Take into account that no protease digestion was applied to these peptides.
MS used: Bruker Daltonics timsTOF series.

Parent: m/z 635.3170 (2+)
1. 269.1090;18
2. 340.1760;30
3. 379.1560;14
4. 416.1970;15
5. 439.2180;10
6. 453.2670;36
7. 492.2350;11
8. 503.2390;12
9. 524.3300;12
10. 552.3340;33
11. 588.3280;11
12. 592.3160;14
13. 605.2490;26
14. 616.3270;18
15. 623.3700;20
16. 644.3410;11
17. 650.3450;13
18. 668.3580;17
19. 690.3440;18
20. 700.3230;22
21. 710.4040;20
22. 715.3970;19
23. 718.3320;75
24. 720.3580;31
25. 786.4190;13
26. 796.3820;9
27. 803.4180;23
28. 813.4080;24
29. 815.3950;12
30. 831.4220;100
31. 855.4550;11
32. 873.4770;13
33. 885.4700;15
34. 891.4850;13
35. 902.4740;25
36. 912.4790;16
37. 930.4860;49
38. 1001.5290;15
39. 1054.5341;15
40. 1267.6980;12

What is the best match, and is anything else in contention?
SQYPELLVASY
Chance of being right: 0.99

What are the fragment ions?
| m/z | ion |
|---|---|
| 269.1090 | y2 +SY |
| 439.2180 | y4 +VA |
| 891.4850 | y8 |
| 1054.5341 | y9 +Y |
| 379.1560 | b3 +SQY |
| 605.2490 | b5 +PE |
| 718.3320 | b6 +L |
| 831.4220 | b7 +L |
| 930.4860 | b8 +V |
| 1001.5290 | b9 +A |
| 873.4770 | y8-18 |
| 700.3230 | b6-18 |
| 813.4080 | b7-18 |
| 912.4790 | b8-18 |
| 690.3440 | a6 |
| 803.4180 | a7 |
| 453.2670 | internal PELL |
| 503.2390 | internal YPEL |
| 552.3340 | internal PELLV |
| 623.3700 | internal PELLVA |

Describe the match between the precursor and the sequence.
Since the calculated m/z is 635.3217, the error works out to -7.4 ppm.

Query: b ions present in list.
b3, b5, b6, b7, b8 and b9.

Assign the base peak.
Peak m/z 831.4220 -> b7: the first 7 residues (SQYPELL), charge 1+.

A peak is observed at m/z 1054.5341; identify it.
m/z 1054.5341 is y9: the last 9 residues (YPELLVASY), charge 1+.